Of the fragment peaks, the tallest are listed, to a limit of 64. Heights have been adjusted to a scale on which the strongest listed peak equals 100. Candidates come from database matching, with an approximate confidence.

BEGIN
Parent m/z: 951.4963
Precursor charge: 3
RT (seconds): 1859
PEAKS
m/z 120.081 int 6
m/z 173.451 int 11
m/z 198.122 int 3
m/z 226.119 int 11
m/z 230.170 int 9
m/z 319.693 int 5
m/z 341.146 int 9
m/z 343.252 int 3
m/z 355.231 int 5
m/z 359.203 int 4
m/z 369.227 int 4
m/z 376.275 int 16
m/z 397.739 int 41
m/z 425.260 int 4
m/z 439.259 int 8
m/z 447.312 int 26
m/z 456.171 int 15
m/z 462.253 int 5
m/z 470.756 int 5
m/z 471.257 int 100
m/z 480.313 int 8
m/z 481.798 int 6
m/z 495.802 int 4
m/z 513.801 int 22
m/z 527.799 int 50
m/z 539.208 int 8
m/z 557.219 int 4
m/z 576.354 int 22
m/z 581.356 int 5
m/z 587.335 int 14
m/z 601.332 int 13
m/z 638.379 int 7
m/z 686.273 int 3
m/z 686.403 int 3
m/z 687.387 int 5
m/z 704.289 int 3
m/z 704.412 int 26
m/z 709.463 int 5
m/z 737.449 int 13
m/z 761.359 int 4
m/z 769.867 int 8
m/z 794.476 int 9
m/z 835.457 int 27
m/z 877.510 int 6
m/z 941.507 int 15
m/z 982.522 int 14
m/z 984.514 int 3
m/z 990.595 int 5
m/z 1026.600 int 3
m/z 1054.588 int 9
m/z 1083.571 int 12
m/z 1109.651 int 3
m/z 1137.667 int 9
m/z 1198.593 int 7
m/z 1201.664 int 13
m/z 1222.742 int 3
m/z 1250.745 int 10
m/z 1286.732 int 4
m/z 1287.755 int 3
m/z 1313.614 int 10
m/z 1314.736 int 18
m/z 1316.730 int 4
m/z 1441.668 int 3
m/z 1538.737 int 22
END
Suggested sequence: [+229.1629]-LHTGVGM[+15.9949]IFLPQDDTFMQEAK[+229.1629]
Probability: 99%
Modifications: a TMT 6/10/11-plex tag on the N-terminus, oxidation on M7 and a TMT 6/10/11-plex tag on K21
Formula: C122[13C]8H204N28[15N]2O37S2
Calculated monoisotopic mass: 2851.4654 Da
Share of listed intensity explained: 84%
Backbone bonds with an ion: 20 of 20
Neutral mass: 2851.467 Da
Order not fixed by the main ion series: none
Fragment annotation: 120.081: imm(F) | 198.122: int(PQ-CO) | 226.119: int(PQ) | 230.170: whole tag | 319.693: b_4^2 | 341.146: int(PQD) | 343.252: b_1 | 369.227: b_5^2 | 376.275: y_1 | 397.739: b_6^2 | 447.312: y_2 | 456.171: int(PQDD) | 462.253: b_7-H2O^2 | 471.257: b_7^2 | 480.313: b_2 | 527.799: b_8^2 | 557.219: int(PQDDT) | 576.354: y_3 | 581.356: b_3 | 601.332: b_9^2 | 638.379: b_4 | 686.403: y_4-H2O | 687.387: y_4-NH3 | 704.289: int(PQDDTF) | 704.412: y_4 | 737.449: b_5 | 761.359: y_11-NH3^2 | 769.867: y_11^2 | 794.476: b_6 | 835.457: y_5 | 877.510: b_7-CH4SO | 941.507: b_7 | 982.522: y_6 | 990.595: b_8-CH4SO | 1026.600: a_8 | 1054.588: b_8 | 1083.571: y_7 | 1137.667: b_9-CH4SO | 1198.593: y_8 | 1201.664: b_9 | 1250.745: b_10-CH4SO | 1313.614: y_9 | 1314.736: b_10 | 1441.668: y_10 | 1538.737: y_11

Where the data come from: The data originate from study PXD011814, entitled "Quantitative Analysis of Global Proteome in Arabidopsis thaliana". Sample species: Arabidopsis thaliana. Experimental condition: material: seedling. Peptides were generated by digestion with trypsin. MS2 spectra: HCD, acquired on Q Exactive.